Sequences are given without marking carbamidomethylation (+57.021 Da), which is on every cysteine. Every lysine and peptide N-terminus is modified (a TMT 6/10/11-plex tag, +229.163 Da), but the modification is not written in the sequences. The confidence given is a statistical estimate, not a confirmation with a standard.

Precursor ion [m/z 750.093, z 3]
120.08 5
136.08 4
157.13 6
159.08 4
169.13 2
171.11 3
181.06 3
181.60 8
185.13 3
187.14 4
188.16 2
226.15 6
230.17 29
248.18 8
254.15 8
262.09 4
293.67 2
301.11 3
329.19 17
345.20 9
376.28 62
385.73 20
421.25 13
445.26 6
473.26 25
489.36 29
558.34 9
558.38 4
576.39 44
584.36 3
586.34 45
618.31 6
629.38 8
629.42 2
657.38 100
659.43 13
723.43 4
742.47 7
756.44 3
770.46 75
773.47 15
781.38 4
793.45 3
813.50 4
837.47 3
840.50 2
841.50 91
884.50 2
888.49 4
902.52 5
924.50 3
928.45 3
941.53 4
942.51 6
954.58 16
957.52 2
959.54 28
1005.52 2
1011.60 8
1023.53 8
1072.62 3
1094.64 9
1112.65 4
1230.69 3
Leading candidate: DQLALAIGTLGENM(ox)SLK [0.99]
Modifications: oxidation on M14
Calculated mass: 2247.2550 Da
Matched intensity: 82%
Bonds covered: 15 of 16
Source protein: Elongation factor Ts, mitochondrial (Tsfm, Q9QYU2)
Species: Rattus norvegicus
Neutral mass: 2247.257 Da
Stretches of unproven order: G11-E12
Assigned peaks: 376.28 y(1) | 489.36 y(2) | 576.39 y(3) | 723.43 y(4) | 837.47 y(5) | 1023.53 y(7) | 345.20 b(1) | 473.26 b(2) | 586.34 b(3) | 657.38 b(4) | 770.46 b(5) | 841.50 b(6) | 954.58 b(7) | 1011.60 b(8) | 1112.65 b(9) | 558.38 y(3)-18 | 659.43 y(4)-64 | 773.47 y(5)-64 | 902.52 y(6)-64 | 959.54 y(7)-64 | 1005.52 y(7)-18 | 1072.62 y(8)-64 | 1230.69 y(10)-64 | 1094.64 b(9)-18 | 445.26 a(2) | 558.34 a(3) | 629.38 a(4) | 742.47 a(5) | 813.50 a(6) | 157.13 int(LA-28) | 159.08 int(GT) | 171.11 int(IG) | 185.13 int(LA) | 262.09 int(NM(ox)) | 301.11 int(GEN) | 230.17 cleaved tag

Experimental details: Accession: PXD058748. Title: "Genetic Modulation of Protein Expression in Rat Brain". Sample: Rattus norvegicus. Conditions of this sample: material: whole brain. Digestion of the proteins employed trypsin. Which instrument and fragmentation? Orbitrap Fusion and HCD.